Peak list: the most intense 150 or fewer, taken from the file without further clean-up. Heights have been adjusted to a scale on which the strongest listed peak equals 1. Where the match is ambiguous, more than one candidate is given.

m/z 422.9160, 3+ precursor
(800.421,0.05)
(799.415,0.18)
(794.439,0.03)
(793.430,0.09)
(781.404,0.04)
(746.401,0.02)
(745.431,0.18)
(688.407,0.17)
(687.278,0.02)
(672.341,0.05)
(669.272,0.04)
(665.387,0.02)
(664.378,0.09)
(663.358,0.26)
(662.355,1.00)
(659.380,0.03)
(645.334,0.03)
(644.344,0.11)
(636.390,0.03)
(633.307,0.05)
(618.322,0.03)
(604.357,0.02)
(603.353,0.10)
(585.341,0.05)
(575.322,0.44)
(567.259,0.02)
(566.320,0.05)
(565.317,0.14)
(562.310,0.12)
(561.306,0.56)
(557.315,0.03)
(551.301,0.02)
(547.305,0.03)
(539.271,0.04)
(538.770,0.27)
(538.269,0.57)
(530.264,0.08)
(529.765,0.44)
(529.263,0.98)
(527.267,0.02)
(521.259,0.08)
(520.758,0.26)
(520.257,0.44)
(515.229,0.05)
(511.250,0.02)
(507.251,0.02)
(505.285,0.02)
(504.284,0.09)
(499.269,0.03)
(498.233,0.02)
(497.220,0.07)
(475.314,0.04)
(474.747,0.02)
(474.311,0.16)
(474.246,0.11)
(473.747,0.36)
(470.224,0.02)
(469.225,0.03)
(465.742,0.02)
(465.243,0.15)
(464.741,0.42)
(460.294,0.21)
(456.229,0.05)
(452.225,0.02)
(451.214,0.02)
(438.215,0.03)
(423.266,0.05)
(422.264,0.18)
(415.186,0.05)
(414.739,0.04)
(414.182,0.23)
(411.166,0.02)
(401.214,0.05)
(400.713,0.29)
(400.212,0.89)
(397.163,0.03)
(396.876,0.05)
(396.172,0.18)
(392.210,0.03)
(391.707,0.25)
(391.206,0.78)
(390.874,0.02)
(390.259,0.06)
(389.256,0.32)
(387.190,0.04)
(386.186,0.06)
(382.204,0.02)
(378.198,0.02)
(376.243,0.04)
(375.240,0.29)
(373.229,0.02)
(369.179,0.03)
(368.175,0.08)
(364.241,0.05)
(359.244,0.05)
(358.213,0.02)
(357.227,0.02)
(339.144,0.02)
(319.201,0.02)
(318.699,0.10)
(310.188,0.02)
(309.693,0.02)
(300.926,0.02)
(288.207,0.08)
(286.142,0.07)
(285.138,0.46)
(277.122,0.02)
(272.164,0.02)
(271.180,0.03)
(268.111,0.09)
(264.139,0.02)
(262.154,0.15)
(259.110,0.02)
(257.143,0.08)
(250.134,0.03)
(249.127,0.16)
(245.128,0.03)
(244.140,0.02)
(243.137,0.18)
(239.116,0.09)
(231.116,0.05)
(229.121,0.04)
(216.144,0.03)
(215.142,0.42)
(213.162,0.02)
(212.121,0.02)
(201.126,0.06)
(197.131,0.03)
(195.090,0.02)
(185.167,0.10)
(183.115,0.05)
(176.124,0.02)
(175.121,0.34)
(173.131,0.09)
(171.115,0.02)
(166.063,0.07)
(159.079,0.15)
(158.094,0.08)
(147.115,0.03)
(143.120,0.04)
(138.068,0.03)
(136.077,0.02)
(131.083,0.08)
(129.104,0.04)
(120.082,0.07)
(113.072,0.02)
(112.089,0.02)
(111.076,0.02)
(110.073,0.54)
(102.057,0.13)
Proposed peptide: LIHGSGVEVLSR (secure)
Formula: C55H95N17O17
Calculated mass: 1265.7092 Da
Precursor mass error: +13.4 ppm
Backbone bonds with an ion: 7 of 11
Observed mass: 1265.726 Da
Ions assigned: 110.073 immonium H, 175.121 y1, 375.240 y3, 474.311 y4, 262.154 y2, 565.317 b6, 102.057 immonium E, 603.353 y5, 793.430 b8, 158.094 y1-NH3, 566.320 b6 13C, 364.241 b3, 585.341 y5-H2O, 475.314 y4 13C, 376.243 y3 13C, 414.739 y8-H2O(2+), 794.439 b8 13C, 547.305 b6-H2O, 245.128 y2-NH3, 111.076 immonium H 13C, 176.124 y1 13C, 604.357 y5 13C, 112.089 immonium R-NH3, 357.227 y3-H2O, 358.213 y3-NH3
Probable second peptide in the scan: TGLDTALR, 2+, precursor 423.74. Ions: 159.079 b2, 272.164 b3, 288.207 y2, 359.244 y3, 387.190 b4, 460.294 y4, 575.322 y5, 688.407 y6, 745.431 y7

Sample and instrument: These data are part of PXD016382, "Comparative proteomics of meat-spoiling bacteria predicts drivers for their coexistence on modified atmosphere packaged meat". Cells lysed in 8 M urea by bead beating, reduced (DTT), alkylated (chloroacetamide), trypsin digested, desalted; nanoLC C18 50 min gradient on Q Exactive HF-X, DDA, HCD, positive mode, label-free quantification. Recorded for this sample: material: bacterial cells; medium: meat simulation medium; time: exponential growth phase. The proteins were cleaved with trypsin. MS2 spectra: HCD, acquired on Q Exactive HF-X.